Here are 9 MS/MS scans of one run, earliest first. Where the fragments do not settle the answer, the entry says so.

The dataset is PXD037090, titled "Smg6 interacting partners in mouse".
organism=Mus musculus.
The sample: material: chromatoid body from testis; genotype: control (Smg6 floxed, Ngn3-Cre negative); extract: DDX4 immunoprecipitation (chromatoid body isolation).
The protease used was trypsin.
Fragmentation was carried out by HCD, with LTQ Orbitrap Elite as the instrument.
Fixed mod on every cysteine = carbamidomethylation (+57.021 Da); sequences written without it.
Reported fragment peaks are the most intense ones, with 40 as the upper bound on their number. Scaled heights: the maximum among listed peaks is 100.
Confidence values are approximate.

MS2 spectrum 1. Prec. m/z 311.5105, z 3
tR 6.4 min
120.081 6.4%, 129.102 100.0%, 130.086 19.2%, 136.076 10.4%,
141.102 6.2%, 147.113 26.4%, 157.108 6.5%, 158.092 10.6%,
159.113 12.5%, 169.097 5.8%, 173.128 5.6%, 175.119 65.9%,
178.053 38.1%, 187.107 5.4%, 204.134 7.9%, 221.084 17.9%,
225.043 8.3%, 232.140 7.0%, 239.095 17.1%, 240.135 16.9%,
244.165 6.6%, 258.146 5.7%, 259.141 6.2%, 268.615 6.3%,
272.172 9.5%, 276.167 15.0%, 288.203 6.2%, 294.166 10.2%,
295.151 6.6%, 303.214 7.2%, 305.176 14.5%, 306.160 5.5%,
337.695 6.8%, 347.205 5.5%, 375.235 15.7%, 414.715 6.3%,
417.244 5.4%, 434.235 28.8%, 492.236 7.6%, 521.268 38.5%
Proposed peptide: KLDDASKR 0.90
Calculated monoisotopic mass: 931.5087 Da
Bonds covered: 2 of 7
Peak identities: 175.119 is y1+; 158.092 is y1-NH3+; 303.214 is y2+; 157.108 is y1-H2O+

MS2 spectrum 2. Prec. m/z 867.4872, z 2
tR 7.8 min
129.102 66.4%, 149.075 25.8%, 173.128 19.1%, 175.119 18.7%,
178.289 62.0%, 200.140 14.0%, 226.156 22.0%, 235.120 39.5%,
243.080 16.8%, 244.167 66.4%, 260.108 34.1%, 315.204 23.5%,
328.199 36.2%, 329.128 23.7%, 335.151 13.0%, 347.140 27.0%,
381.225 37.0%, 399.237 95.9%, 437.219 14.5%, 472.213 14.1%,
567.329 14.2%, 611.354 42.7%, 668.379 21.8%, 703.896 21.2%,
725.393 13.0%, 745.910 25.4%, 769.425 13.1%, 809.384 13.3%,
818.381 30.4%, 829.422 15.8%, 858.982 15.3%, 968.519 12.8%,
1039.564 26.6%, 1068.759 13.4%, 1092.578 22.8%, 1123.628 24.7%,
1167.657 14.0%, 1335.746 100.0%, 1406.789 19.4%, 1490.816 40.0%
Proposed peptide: AGAKAPAKAQASAPAQAPK 0.99
Calculated monoisotopic mass: 1732.9584 Da
Bonds covered: 9 of 18
Peak identities: 1335.746 is y14+; 399.237 is b5+; 129.102 is y1-H2O+; 244.167 is y2+; 611.354 is y6+; 1490.816 is b17+; 381.225 is b5-H2O+; 328.199 is b4+; 1039.564 is y11+; 745.910 is b17++; 1123.628 is b13+; 315.204 is y3+; 226.156 is y2-H2O+; 668.379 is y14++; 703.896 is y15++; 1406.789 is y15+; 858.982 is precursor-NH3++; 567.329 is b7+; 1167.657 is y12+; 200.140 is int AK; 769.425 is y8+; 968.519 is y10+

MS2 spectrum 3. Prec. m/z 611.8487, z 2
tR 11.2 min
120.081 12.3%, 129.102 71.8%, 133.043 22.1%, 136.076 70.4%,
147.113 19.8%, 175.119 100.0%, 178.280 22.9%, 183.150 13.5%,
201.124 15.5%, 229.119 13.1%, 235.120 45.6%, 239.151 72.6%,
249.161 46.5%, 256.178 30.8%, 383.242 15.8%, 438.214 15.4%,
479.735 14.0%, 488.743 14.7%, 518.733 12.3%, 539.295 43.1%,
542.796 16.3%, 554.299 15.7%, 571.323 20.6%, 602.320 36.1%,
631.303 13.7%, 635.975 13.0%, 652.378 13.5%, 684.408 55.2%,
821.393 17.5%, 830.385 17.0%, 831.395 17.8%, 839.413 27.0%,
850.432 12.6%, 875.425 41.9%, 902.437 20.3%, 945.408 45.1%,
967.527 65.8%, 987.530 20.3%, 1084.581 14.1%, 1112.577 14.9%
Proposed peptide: VRPADIPVAER 0.90
Calculated monoisotopic mass: 1221.6830 Da
Bonds covered: 4 of 10
Peak identities: 175.119 is y1+; 239.151 is b2-NH3+; 967.527 is y9+; 684.408 is y6+; 539.295 is b5+; 256.178 is b2+; 571.323 is y5+; 554.299 is y5-NH3+; 652.378 is b6+

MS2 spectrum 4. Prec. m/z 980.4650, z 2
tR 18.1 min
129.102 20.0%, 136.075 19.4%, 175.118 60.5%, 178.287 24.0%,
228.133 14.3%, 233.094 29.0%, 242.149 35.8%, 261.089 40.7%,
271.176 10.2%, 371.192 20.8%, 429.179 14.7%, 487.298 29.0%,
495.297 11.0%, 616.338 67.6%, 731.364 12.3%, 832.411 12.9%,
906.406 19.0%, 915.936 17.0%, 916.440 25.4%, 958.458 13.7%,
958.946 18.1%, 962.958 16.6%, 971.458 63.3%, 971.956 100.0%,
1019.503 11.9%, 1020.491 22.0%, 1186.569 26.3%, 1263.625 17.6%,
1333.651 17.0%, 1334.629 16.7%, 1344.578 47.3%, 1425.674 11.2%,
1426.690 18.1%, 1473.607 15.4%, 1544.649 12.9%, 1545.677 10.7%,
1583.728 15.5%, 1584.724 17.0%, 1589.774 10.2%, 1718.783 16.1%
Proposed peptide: EMVSYFSQRTDEAQIR 0.99
Calculated monoisotopic mass: 1958.9156 Da
Bonds covered: 8 of 15
Peak identities: 971.956 is precursor-NH3++; 616.338 is y5+; 971.458 is precursor-H2O++; 175.118 is y1+; 1344.578 is b11+; 261.089 is b2+; 242.149 is int QI; 233.094 is a2+; 487.298 is y4+; 1186.569 is y10-NH3+; 916.440 is y15++ isotope; 136.075 is Imm-Y; 915.936 is y15++; 1584.724 is y13-NH3+ isotope; 1333.651 is y11-NH3+; 1583.728 is y13-NH3+; 1473.607 is b12+; 429.179 is b4-H2O+; 832.411 is y7+; 1544.649 is b13+; 731.364 is y6+; 271.176 is y2-NH3+

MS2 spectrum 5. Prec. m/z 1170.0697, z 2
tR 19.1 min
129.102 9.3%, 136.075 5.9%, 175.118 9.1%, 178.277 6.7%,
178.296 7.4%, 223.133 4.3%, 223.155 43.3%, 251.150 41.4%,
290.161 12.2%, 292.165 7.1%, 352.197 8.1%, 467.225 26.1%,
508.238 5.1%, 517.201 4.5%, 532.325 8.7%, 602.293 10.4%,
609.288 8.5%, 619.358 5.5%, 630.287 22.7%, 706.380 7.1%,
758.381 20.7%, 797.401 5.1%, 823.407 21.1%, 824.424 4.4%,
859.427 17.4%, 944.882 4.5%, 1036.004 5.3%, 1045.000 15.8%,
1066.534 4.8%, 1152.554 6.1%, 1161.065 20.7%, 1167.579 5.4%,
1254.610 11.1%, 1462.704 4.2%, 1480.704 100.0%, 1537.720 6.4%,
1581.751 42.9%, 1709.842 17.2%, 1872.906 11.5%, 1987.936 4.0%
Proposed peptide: HITDYKTPESTCSLSSPFLR 0.99
Calculated monoisotopic mass: 2338.1263 Da
Bonds covered: 13 of 19
Peak identities: 1480.704 is y13+; 223.155 is a2+; 1581.751 is y14+; 251.150 is b2+; 467.225 is b4+; 630.287 is b5+; 1161.065 is precursor-H2O++; 758.381 is b6+; 859.427 is b7+; 1709.842 is y15+; 1045.000 is y18++; 1872.906 is y16+; 1254.610 is y11+; 602.293 is a5+; 175.118 is y1+; 532.325 is y4+; 352.197 is b3+; 292.165 is int YK; 706.380 is y6+; 136.075 is Imm-Y; 619.358 is y5+; 1167.579 is y10+; 508.238 is int TDYK; 1066.534 is y9+; 1462.704 is y13-H2O+; 1987.936 is y17+

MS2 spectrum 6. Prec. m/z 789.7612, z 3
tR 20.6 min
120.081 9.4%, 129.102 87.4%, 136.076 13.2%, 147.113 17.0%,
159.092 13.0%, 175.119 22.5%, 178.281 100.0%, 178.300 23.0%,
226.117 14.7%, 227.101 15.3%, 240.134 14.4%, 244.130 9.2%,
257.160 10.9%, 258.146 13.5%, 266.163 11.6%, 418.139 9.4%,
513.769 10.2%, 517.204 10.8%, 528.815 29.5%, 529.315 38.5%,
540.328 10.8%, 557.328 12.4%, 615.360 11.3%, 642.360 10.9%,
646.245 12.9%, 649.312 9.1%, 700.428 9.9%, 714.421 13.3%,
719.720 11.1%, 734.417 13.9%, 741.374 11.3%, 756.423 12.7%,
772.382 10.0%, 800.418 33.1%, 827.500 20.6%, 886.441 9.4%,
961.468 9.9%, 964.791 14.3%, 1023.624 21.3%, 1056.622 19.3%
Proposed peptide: (pyro)-QYNQEITDLKQPVLVSQPKR 0.90
Calculated monoisotopic mass: 2366.2594 Da
Bonds covered: 7 of 19
Peak identities: 175.119 is y1+; 1023.624 is y9+; 827.500 is y7+; 714.421 is y6+; 136.076 is Imm-Y; 646.245 is b5+; 615.360 is y5+; 517.204 is b4+

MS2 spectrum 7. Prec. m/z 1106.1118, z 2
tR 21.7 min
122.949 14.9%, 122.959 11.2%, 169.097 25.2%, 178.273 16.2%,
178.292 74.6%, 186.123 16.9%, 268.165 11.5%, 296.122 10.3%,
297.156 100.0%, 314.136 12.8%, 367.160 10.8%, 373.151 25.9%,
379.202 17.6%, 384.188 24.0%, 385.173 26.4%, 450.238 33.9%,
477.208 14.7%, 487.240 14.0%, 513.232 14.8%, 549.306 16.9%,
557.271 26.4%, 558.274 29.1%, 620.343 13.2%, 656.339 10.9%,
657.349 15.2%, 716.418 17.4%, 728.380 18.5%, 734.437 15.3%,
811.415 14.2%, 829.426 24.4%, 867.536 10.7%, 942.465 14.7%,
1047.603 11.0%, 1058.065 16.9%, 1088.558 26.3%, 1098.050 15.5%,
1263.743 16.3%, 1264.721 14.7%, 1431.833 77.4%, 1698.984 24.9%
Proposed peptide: (ac)-SSPAQPAVPAPLADLKIQHTK 0.90
Calculated monoisotopic mass: 2210.2059 Da
Bonds covered: 6 of 20
Peak identities: 297.156 is int PAQ; 1431.833 is y13+; 385.173 is b4+; 1698.984 is y16+; 384.188 is int SPAQ; 716.418 is y13++; 1263.743 is y11+; 513.232 is b5+; 314.136 is b3+; 268.165 is int PAV; 367.160 is b4-H2O+; 867.536 is y7+; 296.122 is b3-H2O+

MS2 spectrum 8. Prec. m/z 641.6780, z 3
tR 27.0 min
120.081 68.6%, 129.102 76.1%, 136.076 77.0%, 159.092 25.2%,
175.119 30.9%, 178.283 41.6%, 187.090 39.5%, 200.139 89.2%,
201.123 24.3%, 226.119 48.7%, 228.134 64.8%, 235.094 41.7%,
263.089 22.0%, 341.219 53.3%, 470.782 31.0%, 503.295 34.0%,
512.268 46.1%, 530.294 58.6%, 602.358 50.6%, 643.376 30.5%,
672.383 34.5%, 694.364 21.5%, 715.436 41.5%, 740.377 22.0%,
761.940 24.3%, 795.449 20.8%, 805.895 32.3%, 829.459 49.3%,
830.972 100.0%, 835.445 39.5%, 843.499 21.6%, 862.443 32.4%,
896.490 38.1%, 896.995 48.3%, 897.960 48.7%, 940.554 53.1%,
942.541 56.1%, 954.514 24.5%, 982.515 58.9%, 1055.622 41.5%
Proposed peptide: MMALDREVQYLLNKAK 0.60
Peak identities: 830.972 is y14++; 200.139 is y2-H2O+; 136.076 is Imm-Y; 129.102 is y1-H2O+; 341.219 is int LLN; 896.995 is y15++ isotope; 235.094 is a2+; 896.490 is y15++; 672.383 is y11-H2O++; 201.123 is y2-NH3+; 263.089 is b2+; 795.449 is y13++
Further peaks fit a co-eluting peptide: FRPSIAYFPQIVSVAAR, charge 3, m/z 641.36; its peaks: 175.119 is y1+; 503.295 is y5+; 602.358 is y6+; 835.445 is b7+; 843.499 is y8+; 940.554 is y9+; 982.515 is b8+

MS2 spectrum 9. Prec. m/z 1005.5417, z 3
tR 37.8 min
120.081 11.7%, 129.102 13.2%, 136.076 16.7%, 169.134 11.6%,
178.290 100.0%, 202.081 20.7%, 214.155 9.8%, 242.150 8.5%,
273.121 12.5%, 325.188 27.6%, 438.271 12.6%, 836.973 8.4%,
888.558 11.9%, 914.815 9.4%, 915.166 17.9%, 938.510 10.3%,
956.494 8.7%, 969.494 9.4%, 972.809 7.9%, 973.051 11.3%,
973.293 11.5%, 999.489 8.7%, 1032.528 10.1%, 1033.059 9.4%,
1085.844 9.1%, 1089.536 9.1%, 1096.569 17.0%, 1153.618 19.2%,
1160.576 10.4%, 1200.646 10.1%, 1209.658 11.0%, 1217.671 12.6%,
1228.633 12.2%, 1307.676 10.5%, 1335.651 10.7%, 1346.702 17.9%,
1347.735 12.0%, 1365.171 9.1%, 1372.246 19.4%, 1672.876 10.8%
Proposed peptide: NSAPVQILQEYVNLVEDVDTKLNLATK 0.90
Calculated monoisotopic mass: 3013.5972 Da
Bonds covered: 9 of 26
Peak identities: 325.188 is int PVQ; 202.081 is b2+; 1346.702 is y12+; 1096.569 is y19++; 136.076 is Imm-Y; 129.102 is y1-H2O+; 1217.671 is y11+; 438.271 is int PVQI; 273.121 is b3+; 888.558 is y8+; 1209.658 is y21++; 938.510 is y25+++; 1032.528 is y18++; 1200.646 is y11-NH3+; 836.973 is y15++